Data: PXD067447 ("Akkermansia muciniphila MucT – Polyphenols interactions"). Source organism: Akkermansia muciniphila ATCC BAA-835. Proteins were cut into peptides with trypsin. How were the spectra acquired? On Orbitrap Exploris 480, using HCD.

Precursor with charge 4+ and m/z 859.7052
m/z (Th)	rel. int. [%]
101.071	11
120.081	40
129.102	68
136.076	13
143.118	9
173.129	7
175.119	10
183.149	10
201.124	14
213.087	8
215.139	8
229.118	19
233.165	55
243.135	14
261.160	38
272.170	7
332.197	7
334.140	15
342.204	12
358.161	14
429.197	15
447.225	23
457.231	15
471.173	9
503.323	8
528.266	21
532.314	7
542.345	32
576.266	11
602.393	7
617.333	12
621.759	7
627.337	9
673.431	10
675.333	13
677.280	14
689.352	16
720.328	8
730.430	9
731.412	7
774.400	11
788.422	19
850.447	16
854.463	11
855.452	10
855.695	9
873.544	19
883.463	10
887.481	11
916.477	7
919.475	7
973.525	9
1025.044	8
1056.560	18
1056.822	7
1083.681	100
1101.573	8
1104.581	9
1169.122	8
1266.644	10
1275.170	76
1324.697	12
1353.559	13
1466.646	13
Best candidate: IFADLEVVPDEEYSDKFNQIPLSLAVKLDK (probable)
Bonds covered: 12 of 29
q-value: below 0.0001
Species: Akkermansia muciniphila
Neutral mass: 3434.792 Da
Order taken from the database: I1-F2, L5-E6, P9-D10, E11-I20, P21-L22, S23-L24, K27-K30
Identified fragments: y10 at 1083.681 | y22 2+ at 1275.170 | y1-H2O at 129.102 | a2 at 233.165 | F immonium at 120.081 | b2 at 261.160 | y10 2+ at 542.345 | b4 at 447.225 | b7 at 788.422 | y8 at 873.544 | DL internal at 229.118 | y22 3+ at 850.447 | b6 at 689.352 | FAD internal at 334.140 | ADLE internal at 429.197 | DLEV internal at 457.231 | DLE internal at 358.161 | LS internal at 201.124 | LE internal at 243.135 | Y immonium at 136.076 | LEV internal at 342.204 | y23 2+ at 1324.697 | Q immonium at 101.071 | b8 at 887.481 | y23 3+ at 883.463 | prec-NH3 4+ at 855.452 | y22-NH3 2+ at 1266.644 | y6 at 673.431 | PDEE internal at 471.173 | prec-NH3 4+ isotope at 855.695 | y4 at 503.323 | PD internal at 213.087 | LE-CO internal at 215.139 | y20 2+ at 1169.122 | b3 at 332.197 | y5 at 602.393 | LS-CO internal at 173.129 | y24 3+ at 916.477